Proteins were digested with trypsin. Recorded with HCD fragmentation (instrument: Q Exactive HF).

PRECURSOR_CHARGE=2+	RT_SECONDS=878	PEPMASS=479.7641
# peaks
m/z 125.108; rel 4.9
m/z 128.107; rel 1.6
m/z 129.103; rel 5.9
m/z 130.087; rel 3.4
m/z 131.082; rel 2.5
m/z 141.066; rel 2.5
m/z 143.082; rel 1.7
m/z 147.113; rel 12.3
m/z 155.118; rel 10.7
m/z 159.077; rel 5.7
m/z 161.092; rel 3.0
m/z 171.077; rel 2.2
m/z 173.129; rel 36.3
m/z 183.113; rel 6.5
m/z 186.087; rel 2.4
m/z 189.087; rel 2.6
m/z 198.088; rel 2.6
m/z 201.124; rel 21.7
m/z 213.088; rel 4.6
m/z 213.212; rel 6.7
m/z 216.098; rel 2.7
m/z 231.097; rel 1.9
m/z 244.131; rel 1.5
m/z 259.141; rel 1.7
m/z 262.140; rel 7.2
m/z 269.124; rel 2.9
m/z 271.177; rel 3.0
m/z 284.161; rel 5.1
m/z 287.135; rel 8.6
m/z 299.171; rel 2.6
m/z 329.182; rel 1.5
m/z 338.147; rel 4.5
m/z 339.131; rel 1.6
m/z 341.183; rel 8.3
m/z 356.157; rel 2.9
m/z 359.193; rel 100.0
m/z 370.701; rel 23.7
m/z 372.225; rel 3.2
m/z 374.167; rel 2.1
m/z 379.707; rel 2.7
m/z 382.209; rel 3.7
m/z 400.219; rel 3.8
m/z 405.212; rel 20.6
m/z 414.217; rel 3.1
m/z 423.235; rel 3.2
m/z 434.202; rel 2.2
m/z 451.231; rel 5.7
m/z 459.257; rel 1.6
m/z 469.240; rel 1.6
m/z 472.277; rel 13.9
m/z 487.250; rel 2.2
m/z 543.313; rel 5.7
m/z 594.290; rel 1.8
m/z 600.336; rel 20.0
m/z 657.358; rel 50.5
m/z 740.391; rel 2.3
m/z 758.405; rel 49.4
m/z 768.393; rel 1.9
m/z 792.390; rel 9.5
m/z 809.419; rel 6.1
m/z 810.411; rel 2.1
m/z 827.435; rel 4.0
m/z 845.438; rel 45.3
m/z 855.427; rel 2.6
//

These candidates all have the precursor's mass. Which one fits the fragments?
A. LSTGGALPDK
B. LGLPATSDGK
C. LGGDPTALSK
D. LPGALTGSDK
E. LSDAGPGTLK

It's A: LSTGGALPDK. For the b and y ions, the match counts are 13 for A, 2 for B, 2 for C, 3 for D and 5 for E.

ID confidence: 0.99
Marked peaks: 129.10 y1-H2O, 130.09 y1-NH3, 131.08 internal TG-CO, 141.07 internal TG-H2O, 147.11 y1, 159.08 internal TG, 161.09 internal ST-CO, 171.08 internal ST-H2O, 173.13 a2, 183.11 b2-H2O, 186.09 internal GGA, 189.09 internal ST, 198.09 internal TGG-H2O, 201.12 b2, 213.09 internal PD, 216.10 internal TGG, 244.13 y2-H2O, 262.14 y2, 284.16 b3-H2O, 287.14 internal TGGA, 299.17 internal GGAL, 329.18 y7²⁺, 341.18 b4-H2O, 359.19 b4, 370.70 y8-H2O²⁺, 379.71 y8²⁺, 414.22 y9-H2O²⁺, 459.26 a6, 469.24 b6-H2O, 472.28 y4, 487.25 b6, 543.31 y5, 600.34 b7, 657.36 y7, 740.39 y8-H2O, 758.41 y8, 827.44 y9-H2O, 845.44 y9